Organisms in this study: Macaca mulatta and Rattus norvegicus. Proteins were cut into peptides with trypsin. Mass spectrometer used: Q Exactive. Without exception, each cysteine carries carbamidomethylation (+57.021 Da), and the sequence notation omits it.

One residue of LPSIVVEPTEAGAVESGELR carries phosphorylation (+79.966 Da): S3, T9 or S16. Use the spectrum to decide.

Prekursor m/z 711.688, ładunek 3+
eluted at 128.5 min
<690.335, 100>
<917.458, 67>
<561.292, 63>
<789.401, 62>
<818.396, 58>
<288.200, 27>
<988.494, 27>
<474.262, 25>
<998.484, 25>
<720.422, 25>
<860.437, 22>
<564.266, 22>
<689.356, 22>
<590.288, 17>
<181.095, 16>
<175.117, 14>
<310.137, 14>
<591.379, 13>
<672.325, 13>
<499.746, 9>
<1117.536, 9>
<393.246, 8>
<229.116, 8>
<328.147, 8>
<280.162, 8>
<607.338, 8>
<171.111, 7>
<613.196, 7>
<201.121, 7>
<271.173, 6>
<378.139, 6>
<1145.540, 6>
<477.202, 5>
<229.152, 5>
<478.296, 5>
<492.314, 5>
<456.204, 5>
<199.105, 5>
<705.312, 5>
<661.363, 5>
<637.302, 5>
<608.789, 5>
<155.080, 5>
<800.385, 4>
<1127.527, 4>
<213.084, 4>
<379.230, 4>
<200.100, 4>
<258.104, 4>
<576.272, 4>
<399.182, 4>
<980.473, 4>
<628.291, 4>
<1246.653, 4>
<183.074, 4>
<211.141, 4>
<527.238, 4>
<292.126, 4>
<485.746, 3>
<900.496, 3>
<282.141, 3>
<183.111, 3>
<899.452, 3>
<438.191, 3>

Site: S3. Peptide: LPS[+79.9663]IVVEPTEAGAVESGELR. A modification at S3 accounts for b5 at 590.288, b6 at 689.356 and b7 at 818.396, whereas one at T9 does not. y5 at 561.292, y6 at 690.335 and y9 at 917.458 can be matched with the modification on S3, but not with it on S16.

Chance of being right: 0.98
Identified fragments:
- y6, 690.34
- y9, 917.46
- y5, 561.29
- y7, 789.40
- b7, 818.40
- y2, 288.20
- y10, 988.49
- y4, 474.26
- b9-H2O, 998.48
- b7-H3PO4, 720.42
- y8, 860.44
- b6, 689.36
- b5, 590.29
- int(PT-H2O), 181.10
- y1, 175.12
- int(EPT-H2O), 310.14
- b6-H3PO4, 591.38
- y6-H2O, 672.33
- y11, 1117.54
- b4-H3PO4, 393.25
- int(VE), 229.12
- int(EPT), 328.15
- b3-H3PO4, 280.16
- int(AV), 171.11
- int(VE-CO), 201.12
- y2-NH3, 271.17
- b3, 378.14
- b10, 1145.54
- int(PS[+79.9663]IV), 477.20
- b5-H3PO4, 492.31
- int(PTEAG), 456.20
- int(PT), 199.11
- int(PS[+79.9663]IVVE), 705.31
- a6, 661.36
- b7-H2O, 800.39
- b10-H2O, 1127.53
- int(AGA), 200.10
- int(EAG), 258.10
- int(PS[+79.9663]IVV), 576.27
- int(PTEA), 399.18
- b13-H3PO4, 1246.65
- b2, 211.14
- int(PTEAGA), 527.24
- y10-H2O++, 485.75
- y9-H2O, 899.45